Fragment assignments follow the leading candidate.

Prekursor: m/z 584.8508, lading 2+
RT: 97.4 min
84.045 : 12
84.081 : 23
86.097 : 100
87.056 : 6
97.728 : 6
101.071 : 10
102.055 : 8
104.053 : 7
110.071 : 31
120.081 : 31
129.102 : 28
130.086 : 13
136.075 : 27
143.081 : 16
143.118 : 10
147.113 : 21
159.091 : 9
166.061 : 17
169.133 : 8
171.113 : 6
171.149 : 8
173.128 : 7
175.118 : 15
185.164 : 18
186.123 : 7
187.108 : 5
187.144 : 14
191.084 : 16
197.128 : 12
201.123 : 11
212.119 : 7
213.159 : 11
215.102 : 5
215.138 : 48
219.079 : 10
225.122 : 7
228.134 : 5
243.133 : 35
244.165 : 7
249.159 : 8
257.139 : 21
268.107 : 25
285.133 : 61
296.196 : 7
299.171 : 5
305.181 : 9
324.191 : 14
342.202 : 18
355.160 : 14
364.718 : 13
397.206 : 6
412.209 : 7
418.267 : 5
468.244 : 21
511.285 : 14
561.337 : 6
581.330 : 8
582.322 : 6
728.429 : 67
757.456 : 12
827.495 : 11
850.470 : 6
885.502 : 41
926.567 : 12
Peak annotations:
| m/z | ion |
|---|---|
| 147.113 | y1+ +K |
| 728.429 | y7+ |
| 364.718 | y7++ |
| 827.495 | y8+ +V |
| 926.567 | y9+ +V |
| 243.133 | b2+ +EI |
| 342.202 | b3+ +V |
| 129.102 | y1-H2O+ |
| 130.086 | y1-NH3+ |
| 201.123 | y2-NH3+ |
| 225.122 | b2-H2O+ |
| 324.191 | b3-H2O+ |
| 102.055 | a1+ |
| 215.138 | a2+ |
| 296.196 | int. VVP |
| 511.285 | int. PSLNV |
| 582.322 | int. PSLNVA |
| 84.045 | E-H2O immonium |
| 84.081 | K-NH3 immonium |
| 86.097 | L/I immonium |
| 87.056 | N immonium |
Sequences that fit:
- EIVVPSLNVAK | 90%
Mods: none | Formula: C53H93N13O16 | Mass error: +0.6 ppm | Intensity explained: 45% | Cleavages seen: 4 of 10 | Protein's organism: Mus musculus | Observed mass: 1167.687 Da

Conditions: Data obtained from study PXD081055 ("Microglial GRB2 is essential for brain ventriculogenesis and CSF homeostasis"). The biological material was derived from Mus musculus. The sample: material: whole brain; genotype: wild type (Grb2 fl/fl control). Cleaved with trypsin. Mass spectrometer: Q Exactive Plus. Fragmentation method: HCD.